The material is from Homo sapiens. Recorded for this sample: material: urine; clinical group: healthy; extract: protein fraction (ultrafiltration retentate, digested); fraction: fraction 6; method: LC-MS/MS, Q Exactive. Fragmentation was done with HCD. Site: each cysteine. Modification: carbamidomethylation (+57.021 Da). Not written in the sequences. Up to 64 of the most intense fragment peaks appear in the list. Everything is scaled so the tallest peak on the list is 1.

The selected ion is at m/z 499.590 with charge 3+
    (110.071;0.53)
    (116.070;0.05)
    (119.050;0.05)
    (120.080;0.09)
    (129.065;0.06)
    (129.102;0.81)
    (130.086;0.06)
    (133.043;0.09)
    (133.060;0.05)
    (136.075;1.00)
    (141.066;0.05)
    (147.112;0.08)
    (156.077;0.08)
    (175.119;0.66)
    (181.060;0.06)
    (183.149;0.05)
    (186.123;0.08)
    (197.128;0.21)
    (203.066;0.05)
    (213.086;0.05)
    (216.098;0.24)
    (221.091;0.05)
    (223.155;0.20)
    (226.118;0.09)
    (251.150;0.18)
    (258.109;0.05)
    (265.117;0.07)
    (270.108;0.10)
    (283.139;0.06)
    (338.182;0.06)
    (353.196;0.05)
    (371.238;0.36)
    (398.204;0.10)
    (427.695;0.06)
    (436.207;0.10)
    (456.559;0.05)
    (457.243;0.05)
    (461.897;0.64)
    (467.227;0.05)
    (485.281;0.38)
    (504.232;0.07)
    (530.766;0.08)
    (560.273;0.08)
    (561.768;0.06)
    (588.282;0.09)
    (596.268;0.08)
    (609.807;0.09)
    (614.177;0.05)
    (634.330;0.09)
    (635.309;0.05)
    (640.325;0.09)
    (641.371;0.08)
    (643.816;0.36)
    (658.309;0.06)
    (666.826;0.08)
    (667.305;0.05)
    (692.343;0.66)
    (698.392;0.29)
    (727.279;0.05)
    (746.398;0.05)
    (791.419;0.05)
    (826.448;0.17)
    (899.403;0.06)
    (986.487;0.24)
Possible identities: {"IPGDKCQGGVNPVR": "fairly confident"}
Modified residues: only the fixed ones
Intensity explained: 43%
Bond coverage: 9 of 13
Source protein: Sortilin (SORT1, Q99523)
Position in protein: 718-731
Protein's organism: Homo sapiens
Measured neutral mass: 1495.748 Da
Fragment annotation: 692.34 (y13²⁺), 175.12 (y1), 461.90 (y13³⁺), 485.28 (y4), 643.82 (y12²⁺), 371.24 (y3), 698.39 (y7), 986.49 (y9), 826.45 (y8), 398.20 (int PGDK), 270.11 (int PGD), 133.04 (immonium C(cam)), 186.12 (y3²⁺), 641.37 (y6), 183.15 (a2), 635.31 (y12-NH3²⁺)